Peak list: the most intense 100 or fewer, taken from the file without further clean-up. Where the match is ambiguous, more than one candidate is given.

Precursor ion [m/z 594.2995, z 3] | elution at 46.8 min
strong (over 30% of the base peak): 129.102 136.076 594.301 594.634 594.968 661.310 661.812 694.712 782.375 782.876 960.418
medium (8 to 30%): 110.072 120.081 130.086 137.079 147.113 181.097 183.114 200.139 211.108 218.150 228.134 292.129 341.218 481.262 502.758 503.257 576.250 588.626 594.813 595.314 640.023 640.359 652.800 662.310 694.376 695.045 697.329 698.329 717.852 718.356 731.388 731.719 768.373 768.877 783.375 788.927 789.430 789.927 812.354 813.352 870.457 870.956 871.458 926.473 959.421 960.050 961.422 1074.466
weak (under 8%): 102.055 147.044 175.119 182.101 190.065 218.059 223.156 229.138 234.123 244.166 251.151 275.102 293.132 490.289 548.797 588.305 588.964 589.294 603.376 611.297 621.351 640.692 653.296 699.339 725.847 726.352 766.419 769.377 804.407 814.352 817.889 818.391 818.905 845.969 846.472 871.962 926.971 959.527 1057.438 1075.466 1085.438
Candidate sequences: {"YRYRHLDMADLEAK": 0.90}
Modified residues: none
Monoisotopic mass: 1779.8726 Da
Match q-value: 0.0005
Protein match: 2-amino-3-ketobutyrate coenzyme A ligase, mitochondrial (Gcat, O88986)
Position in protein: 171-184
Species: Mus musculus
Neutral mass: 1779.877 Da
Ions assigned: imm. E = 102.055 | imm. H = 110.072 | y1-H2O = 129.102 | y1-NH3 = 130.086 | imm. Y = 136.076 | imm. Y iso1 = 137.079 | y1 = 147.113 | y2-H2O = 200.139 | y2 = 218.150 | b7++ = 502.758 | b7++ iso1 = 503.257 | prec-NH3+++ = 588.626 | prec-NH3+++ iso1 = 588.964 | prec-NH3+++ iso2 = 589.294 | prec+++ = 594.301 | prec+++ iso1 = 594.634 | prec+++ iso2 = 594.968 | b10-NH3++ = 652.800 | b10-NH3++ iso1 = 653.296 | b10++ = 661.310 | b10++ iso1 = 661.812 | b10++ iso2 = 662.310 | b11++ = 717.852 | b11++ iso1 = 718.356 | b12++ = 782.375 | b12++ iso1 = 782.876 | b12++ iso2 = 783.375 | b13++ = 817.889 | b13++ iso1 = 818.391

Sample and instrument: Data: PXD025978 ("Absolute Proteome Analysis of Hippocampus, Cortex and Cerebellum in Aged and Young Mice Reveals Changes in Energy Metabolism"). The sample material stems from Mus musculus. Recorded for this sample: strain: C57BL/10J; extract: SDS lysate, MED FASP LysC and trypsin digest. Peptides were produced with trypsin as the protease. How were the spectra acquired? On Q Exactive HF, using HCD.